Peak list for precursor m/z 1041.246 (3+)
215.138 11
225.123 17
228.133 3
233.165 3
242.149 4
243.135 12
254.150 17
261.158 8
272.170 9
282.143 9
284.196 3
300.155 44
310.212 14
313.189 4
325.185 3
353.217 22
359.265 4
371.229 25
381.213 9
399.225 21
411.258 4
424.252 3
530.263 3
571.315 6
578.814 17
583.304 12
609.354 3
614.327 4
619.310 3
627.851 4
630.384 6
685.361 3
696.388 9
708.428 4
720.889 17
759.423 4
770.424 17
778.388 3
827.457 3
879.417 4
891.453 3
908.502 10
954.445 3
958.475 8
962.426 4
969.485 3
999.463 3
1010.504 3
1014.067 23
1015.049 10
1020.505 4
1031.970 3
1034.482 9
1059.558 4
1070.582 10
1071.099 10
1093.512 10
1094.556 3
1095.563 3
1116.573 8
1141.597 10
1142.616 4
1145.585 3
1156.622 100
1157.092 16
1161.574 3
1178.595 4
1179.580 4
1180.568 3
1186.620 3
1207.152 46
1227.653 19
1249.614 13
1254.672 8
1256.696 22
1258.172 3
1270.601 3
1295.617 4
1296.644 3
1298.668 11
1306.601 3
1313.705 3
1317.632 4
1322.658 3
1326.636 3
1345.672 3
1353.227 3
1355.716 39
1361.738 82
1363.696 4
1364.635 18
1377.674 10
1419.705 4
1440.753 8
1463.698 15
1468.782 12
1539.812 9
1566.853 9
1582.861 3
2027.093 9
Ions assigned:
359.265,y3
243.135,b2
300.155,b3
399.225,b4
609.354,b6
708.428,b7
1116.573,b11
1440.753,b15
1539.812,b16
827.457,y8-NH3
225.123,b2-H2O
282.143,b3-H2O
381.213,b4-H2O
215.138,a2
371.229,a4
Putative peptide: ELGVPLVTGDIPGVAVILGSAPTVEEGVALVK, carrying a sodium ion in place of a proton (+21.982 Da) at an undetermined site, very low, 35%
Precursor neutral mass: 3120.716 Da

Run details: For digestion, trypsin was used.